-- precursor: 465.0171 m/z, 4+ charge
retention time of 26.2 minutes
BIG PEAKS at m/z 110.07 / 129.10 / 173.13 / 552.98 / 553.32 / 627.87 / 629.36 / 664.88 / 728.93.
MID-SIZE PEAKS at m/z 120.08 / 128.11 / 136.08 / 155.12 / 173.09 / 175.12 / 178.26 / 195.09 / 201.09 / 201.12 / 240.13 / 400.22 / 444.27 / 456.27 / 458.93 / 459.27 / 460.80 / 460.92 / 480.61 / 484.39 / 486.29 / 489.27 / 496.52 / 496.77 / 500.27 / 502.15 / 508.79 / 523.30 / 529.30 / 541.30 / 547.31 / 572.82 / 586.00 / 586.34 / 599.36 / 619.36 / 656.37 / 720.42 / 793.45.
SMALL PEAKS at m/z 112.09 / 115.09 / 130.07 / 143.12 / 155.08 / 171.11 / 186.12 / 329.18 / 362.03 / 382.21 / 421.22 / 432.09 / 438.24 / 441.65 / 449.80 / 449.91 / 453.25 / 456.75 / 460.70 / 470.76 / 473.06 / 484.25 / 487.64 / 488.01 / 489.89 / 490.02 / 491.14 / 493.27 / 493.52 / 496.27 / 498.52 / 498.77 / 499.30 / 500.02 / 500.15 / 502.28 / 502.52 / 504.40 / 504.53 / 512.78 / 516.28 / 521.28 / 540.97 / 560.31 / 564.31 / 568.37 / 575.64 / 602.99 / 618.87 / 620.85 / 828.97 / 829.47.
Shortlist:
1. TVAEKALQEYRKKHR, 99%
Modifications: none; Precursor mass error: +0.7 ppm; Backbone bonds with an ion: 11 of 14; Taxon: Homo sapiens; Order not fixed by the main ion series: Y10-R11, K12-H14
Assignments:
175.12	y1
568.37	y4
444.27	y6^2
508.79	y7^2
572.82	y8^2
629.36	y9^2
664.88	y10^2
728.93	y11^2
486.29	y11^3
793.45	y12^2
828.97	y13^2
552.98	y13^3
586.00	y14^3
201.12	b2
529.30	b5
500.27	y7-NH3^2
564.31	y8-NH3^2
620.85	y9-NH3^2
656.37	y10-NH3^2
720.42	y11-NH3^2
173.13	a2
143.12	int(VA-CO)
171.11	int(VA)
173.09	int(AE-CO)
201.09	int(AE)
329.18	int(AEK)
400.22	int(AEKA)
110.07	imm(H)
112.09	imm(R-NH3)
136.08	imm(Y)
553.32	y13^3+i
586.34	y14^3+i
829.47	y13^2+i

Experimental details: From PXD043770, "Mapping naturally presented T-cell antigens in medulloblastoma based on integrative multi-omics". Organism(s): Homo sapiens. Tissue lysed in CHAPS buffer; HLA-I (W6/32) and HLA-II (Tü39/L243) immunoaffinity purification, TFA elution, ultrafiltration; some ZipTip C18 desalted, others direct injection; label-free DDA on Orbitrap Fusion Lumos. The sample: material: brain tumor tissue; clinical group: medulloblastoma; extract: HLA class II immunoprecipitation (Tü39 and L243). The peptides were not produced by a protease digestion step. Spectra were acquired by HCD fragmentation; the instrument was Orbitrap Fusion Lumos.